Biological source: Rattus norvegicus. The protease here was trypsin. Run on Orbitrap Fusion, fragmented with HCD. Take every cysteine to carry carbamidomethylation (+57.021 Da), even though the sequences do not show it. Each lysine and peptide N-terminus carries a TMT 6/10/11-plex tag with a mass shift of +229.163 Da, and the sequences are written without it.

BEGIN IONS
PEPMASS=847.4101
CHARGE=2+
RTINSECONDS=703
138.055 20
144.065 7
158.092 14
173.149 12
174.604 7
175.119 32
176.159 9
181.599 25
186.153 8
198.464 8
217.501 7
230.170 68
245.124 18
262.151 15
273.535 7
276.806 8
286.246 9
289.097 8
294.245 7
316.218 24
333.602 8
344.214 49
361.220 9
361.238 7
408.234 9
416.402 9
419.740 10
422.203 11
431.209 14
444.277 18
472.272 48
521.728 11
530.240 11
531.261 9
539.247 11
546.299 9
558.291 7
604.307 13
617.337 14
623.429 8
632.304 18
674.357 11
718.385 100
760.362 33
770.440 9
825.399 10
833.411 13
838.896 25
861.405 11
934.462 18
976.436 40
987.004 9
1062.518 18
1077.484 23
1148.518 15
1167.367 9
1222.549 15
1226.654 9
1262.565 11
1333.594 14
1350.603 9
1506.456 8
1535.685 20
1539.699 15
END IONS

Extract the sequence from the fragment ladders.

Precursor m/z = 847.4101, charge = 2+, neutral mass = 1692.806 Da.

y ions, from the C-terminus, starting at water plus a proton (19.018):
y1 175.119: +156.101 = R
y2 262.151: +87.032 = S
y3 361.220: +99.069 = V
y5 546.299: +185.079 = a mass that would fit A + N, or G + Q
y6 617.337: +71.038 = A
y7 718.385: +101.048 = T
y8 833.411: +115.026 = D
y9 934.462: +101.051 = T
y10 1062.518: +128.056 = Q
y11 1222.549: +160.031 = C(+57.02)
y12 1350.603: +128.054 = Q
The whole peptide (MH+) lies 343.21 above the last y ion, matching N with the terminal +229.16

The b series is read from the N-terminus and starts from a proton (1.007):
b1 344.214: +343.207 = N with the terminal +229.16
b2 472.272: +128.058 = Q
b3 632.304: +160.032 = C(+57.02)
b4 760.362: +128.058 = Q
b5 861.405: +101.043 = T
b6 976.436: +115.031 = D
b7 1077.484: +101.048 = T
b8 1148.518: +71.034 = A
b9 1262.565: +114.047 = N
b10 1333.594: +71.029 = A
MH+ - H2O - last b ion: 342.21 = a stretch of undetermined residues

The sequence assigned to this spectrum is NQCQTDTANAVSR, and its computed mass is 1692.805 Da.

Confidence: 0.99
Ions assigned: 718.385 is y7 | 230.170 is whole tag | 344.214 is b1 | 472.272 is b2 | 976.436 is b6 | 760.362 is b4 | 175.119 is y1 | 838.896 is p-17^2 | 316.218 is a1 | 1077.484 is b7 | 1062.518 is y10 | 632.304 is b3 | 444.277 is a2 | 934.462 is y9 | 245.124 is y2-17 | 1222.549 is y11 | 1148.518 is b8 | 262.151 is y2 | 158.092 is y1-17 | 1333.594 is b10 | 617.337 is y6 | 833.411 is y8 | 604.307 is a3 | 1262.565 is b9 | 861.405 is b5 | 1350.603 is y12 | 361.220 is y3 | 546.299 is y5 | 289.097 is QC internal